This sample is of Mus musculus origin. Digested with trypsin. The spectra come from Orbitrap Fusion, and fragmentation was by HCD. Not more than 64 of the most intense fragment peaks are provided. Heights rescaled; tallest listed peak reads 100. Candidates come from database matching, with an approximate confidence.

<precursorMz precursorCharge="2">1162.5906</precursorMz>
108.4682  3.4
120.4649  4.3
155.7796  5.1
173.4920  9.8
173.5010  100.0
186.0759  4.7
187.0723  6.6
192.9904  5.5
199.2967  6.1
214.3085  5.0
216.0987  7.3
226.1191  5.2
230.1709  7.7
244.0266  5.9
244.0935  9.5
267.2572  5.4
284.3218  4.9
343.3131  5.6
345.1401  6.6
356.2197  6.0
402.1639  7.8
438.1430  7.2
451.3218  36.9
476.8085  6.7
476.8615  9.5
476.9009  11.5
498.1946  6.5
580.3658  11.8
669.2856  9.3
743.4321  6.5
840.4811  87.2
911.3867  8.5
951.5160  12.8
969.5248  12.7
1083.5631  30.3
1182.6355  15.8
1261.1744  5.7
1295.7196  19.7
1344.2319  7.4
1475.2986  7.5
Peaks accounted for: 451.3218 = y1 +K[+304.2071], 580.3658 = y2 +E, 743.4321 = y3 +Y, 840.4811 = y4 +P, 969.5248 = y5 +E, 1083.5631 = y6 +N, 1182.6355 = y7 +V, 1295.7196 = y8 +L, 244.0935 = b2 +NE, 345.1401 = b3 +T, 402.1639 = b4 +G, 951.5160 = y5-18, 498.1946 = b6-18, 216.0987 = a2, 187.0723 = GE internal
Peptide: NETGGGEGVEVLVNEPYEK[+304.2071] (0.99)
Modifications: a TMTpro tag on K19
Formula: C94[13C]7H159N23[15N]2O37
Calculated monoisotopic mass: 2323.1504 Da
Mass error: +7.0 ppm
Cleavages seen: 11 of 18
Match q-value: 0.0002
From protein: Phosphatidylinositol transfer protein alpha isoform (Pitpna, P53810)
Location: 32-50
Protein's organism: Mus musculus
Order not fixed by the main ion series: N1-E2, G5-V11